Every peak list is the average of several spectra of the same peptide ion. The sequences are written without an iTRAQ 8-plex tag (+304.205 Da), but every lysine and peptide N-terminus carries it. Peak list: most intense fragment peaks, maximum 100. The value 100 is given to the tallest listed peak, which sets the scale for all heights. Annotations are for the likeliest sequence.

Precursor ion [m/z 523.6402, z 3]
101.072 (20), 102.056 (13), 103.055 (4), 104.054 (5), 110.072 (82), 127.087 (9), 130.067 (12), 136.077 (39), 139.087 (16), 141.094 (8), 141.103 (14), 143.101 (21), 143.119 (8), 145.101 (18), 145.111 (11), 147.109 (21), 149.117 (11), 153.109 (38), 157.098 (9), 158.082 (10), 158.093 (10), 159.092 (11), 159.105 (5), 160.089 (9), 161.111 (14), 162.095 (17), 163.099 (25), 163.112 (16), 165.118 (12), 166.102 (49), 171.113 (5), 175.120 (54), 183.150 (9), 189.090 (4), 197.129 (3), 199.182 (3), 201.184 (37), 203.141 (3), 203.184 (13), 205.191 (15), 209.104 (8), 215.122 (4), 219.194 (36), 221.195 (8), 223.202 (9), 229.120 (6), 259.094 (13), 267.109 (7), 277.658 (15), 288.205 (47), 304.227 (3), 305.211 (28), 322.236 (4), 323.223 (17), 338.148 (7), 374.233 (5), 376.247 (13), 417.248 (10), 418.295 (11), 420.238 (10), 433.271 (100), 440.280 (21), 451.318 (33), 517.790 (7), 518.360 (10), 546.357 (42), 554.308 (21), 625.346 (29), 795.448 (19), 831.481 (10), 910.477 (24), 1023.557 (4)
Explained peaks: y1 (175.120); y2 (288.205); y3 (417.248); y4 (554.308); y4(2+) (277.658); y5 (625.346); y7 (795.448); y8 (910.477); y9 (1023.557); b1 (433.271); b2 (546.357); y1-NH3 (158.093); a2 (518.360); AHE internal (338.148); imm. Q (101.072); imm. E (102.056); imm. H (110.072); tag ion (305.211)
Assignment: QLIDGIAHELR
Confidence in the match: 0.99
Molecular formula: C62[13C]7H117N20[15N]O20
Calculated mass: 1567.8989 Da
Share of listed intensity explained: 42%
Bonds covered: 9 of 10
Source protein: Sensor protein RstB (rstB, P18392)
Protein's organism: Escherichia coli
Order not shown by the fragments: G5-I6

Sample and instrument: The specimen is from Escherichia coli. Fragment ions were generated by HCD.